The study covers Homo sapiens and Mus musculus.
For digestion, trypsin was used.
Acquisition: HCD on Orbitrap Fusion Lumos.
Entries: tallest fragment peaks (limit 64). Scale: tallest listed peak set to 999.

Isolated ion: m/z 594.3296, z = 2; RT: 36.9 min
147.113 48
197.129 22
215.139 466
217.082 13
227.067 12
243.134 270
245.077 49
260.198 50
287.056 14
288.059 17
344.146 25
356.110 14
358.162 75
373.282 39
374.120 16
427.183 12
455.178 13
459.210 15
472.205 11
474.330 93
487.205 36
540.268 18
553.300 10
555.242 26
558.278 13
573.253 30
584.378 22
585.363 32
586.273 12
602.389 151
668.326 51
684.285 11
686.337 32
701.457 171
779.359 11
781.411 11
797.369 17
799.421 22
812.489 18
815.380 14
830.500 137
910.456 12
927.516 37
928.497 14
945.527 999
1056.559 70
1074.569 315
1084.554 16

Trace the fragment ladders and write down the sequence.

Precursor record: m/z 594.3296 | charge 2+ | neutral mass 1186.645 Da.

From a start of water plus a proton (19.018), the y ions read from the C-terminal end:
y1 147.113: +128.095 = K
y2 260.198: +113.085 = L/I
y3 373.282: +113.084 = L/I
y4 474.330: +101.048 = T
y5 602.389: +128.059 = Q
y6 701.457: +99.068 = V
y7 830.500: +129.043 = E
y8 945.527: +115.027 = D
y9 1074.569: +129.042 = E
Final y -> MH+: 113.08 = L/I

b-ion ladder, read starting at the N-terminus, from a single proton (1.007):
b2 243.134: +242.127 = a gap that could be E + L/I, or K + N
b3 358.162: +115.028 = D
b4 487.205: +129.043 = E
b5 586.273: +99.068 = V
b7 815.380: +229.107 = a gap that could be Q + T
Gap from the last b ion to MH+ - H2O: 354.26 = a gap (residues unknown)

Assigned peptide LEDEVQTLLK, theoretical mass 1186.645 Da. The steps do not tell L from I, so the letters chosen there are not shown by the ladders.

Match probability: 0.99
Identified fragments: y1 = 147.113 | y2 = 260.198 | y3 = 373.282 | y4 = 474.330 | y5 = 602.389 | y6 = 701.457 | y7 = 830.500 | y8 = 945.527 | y9 = 1074.569 | b2 = 243.134 | b3 = 358.162 | b4 = 487.205 | b5 = 586.273 | b7 = 815.380 | y5-H2O = 584.378 | y5-NH3 = 585.363 | y7-H2O = 812.489 | y8-H2O = 927.516 | y8-NH3 = 928.497 | y9-H2O = 1056.559 | b7-H2O = 797.369 | b8-H2O = 910.456 | a2 = 215.139 | a4 = 459.210 | a5 = 558.278 | int. ED-CO = 217.082 | int. ED-H2O = 227.067 | int. ED = 245.077 | int. DEV = 344.146 | int. EDE-H2O = 356.110 | int. EDE = 374.120 | int. DEVQ = 472.205